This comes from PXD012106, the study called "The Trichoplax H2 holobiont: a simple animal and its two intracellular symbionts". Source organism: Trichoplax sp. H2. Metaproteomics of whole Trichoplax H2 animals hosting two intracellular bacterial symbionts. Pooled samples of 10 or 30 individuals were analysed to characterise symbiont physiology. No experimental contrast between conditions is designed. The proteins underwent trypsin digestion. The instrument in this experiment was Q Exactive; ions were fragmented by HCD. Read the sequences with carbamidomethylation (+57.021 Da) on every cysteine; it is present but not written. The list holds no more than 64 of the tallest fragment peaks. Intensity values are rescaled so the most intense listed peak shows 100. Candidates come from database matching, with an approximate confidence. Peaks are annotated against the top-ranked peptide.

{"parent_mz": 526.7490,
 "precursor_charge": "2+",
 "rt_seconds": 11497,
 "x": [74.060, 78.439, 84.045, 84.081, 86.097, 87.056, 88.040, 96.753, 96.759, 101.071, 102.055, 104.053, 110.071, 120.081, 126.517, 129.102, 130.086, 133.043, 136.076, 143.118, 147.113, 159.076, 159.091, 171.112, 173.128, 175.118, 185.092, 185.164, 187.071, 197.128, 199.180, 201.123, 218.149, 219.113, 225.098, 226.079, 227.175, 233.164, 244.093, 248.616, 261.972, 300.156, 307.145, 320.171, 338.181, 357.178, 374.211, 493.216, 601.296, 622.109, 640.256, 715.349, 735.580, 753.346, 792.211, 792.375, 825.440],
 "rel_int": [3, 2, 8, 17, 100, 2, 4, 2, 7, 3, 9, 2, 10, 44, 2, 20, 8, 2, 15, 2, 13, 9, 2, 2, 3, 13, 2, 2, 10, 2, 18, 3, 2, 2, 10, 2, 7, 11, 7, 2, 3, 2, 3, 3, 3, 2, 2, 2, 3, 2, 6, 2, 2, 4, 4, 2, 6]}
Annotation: 147.11 = y1 +K | 307.15 = y2 +C | 493.22 = y3 +W | 640.26 = y4 +M[+15.9949] | 753.35 = y5 +L | 187.07 = b2 +DA | 300.16 = b3 +L | 129.10 = y1-H2O | 130.09 = y1-NH3 | 88.04 = a1 | 159.08 = a2 | 374.21 = internal LLM[+15.9949] | 84.08 = imm K-NH3 | 86.10 = imm L/I | 104.05 = imm M | 133.04 = imm C(cam) | 159.09 = imm W
Peptide call: DALLM[+15.9949]WCK (prob. 99%)
Mods: oxidation on M5 | Elemental formula: C46H73N11O13S2 | Share of listed intensity explained: 48% | Bonds covered: 6 of 7 | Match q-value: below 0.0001 | Protein: Spectrin beta chain (TRIADDRAFT_32414, B3SAT8) | Order taken from the database: D1-A2